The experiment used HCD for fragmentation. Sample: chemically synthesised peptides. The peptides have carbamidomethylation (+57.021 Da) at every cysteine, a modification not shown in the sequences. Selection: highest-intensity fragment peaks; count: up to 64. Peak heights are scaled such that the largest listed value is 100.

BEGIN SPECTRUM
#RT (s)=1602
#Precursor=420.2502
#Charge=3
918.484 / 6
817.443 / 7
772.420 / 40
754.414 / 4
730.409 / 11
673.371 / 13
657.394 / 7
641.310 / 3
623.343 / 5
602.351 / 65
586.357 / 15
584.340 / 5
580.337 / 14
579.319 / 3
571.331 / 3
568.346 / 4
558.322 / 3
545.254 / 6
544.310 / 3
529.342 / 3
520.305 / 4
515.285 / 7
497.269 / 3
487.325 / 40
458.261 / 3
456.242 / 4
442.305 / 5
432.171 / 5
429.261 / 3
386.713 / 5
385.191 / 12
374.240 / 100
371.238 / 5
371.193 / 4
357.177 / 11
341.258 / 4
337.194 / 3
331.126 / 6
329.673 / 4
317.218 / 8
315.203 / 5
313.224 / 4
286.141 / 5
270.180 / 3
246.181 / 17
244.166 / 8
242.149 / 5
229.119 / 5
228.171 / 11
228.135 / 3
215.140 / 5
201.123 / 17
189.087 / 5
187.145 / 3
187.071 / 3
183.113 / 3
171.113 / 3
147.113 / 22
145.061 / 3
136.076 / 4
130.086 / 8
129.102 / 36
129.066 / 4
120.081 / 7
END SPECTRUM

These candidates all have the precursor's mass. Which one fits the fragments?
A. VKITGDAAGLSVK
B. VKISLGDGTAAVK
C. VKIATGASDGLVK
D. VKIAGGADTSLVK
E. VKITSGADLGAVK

Answer: E
Matched b and y ions per candidate: 8 for A, 7 for B, 6 for C, 6 for D and 19 for E.

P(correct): 99%
Fragment annotation: 129.07 (int. GA), 129.10 (y1-H2O), 130.09 (y1-NH3), 145.06 (int. SG), 147.11 (y1), 171.11 (int. LG), 187.07 (int. AD), 187.15 (int. IT-CO), 189.09 (int. TS), 201.12 (int. DL-CO), 215.14 (int. IT), 228.14 (int. GAV), 228.17 (b2), 229.12 (int. DL), 242.15 (int. LGA), 244.17 (y5 2+), 246.18 (y2), 286.14 (int. DLG), 317.22 (y3), 331.13 (int. SGAD), 337.19 (y7 2+), 341.26 (b3), 357.18 (int. GADL), 374.24 (y4), 386.71 (b8 2+), 442.31 (b4), 487.33 (y5), 568.35 (b6-H2O), 571.33 (y12-H2O 2+), 580.34 (y12 2+), 584.34 (y6-H2O), 586.36 (b6), 602.35 (y6), 657.39 (b7), 730.41 (y8), 754.41 (b8-H2O), 772.42 (b8), 817.44 (y9), 918.48 (y10)